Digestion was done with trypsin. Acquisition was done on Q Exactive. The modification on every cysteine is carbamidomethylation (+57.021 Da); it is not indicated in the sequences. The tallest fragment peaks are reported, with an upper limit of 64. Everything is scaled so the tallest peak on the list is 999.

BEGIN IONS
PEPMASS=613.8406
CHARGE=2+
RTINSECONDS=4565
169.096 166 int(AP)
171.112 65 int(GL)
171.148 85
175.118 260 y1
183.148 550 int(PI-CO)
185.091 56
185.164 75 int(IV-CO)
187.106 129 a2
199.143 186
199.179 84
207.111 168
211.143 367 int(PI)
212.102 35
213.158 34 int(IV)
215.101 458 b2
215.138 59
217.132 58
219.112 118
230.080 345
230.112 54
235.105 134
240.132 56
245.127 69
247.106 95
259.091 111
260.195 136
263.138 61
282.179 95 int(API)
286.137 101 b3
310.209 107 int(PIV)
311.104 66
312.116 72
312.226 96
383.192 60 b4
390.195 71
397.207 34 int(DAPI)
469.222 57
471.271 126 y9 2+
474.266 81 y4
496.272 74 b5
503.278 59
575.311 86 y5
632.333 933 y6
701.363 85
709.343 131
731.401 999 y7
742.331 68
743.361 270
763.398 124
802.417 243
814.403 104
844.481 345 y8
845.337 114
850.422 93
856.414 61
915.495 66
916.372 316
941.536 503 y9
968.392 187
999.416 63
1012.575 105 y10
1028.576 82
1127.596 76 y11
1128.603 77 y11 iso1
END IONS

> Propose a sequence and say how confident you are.
VDAPIVGTGLER (prob. 99%)

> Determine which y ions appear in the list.
y1, y4, y5, y6, y7, y8, y9, y10 and y11.

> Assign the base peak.
The m/z 731.401 peak is y7, meaning the last 7 residues (VGTGLER), charge 1+.

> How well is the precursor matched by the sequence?
theoretical_mz=613.8406; error=0.0 ppm.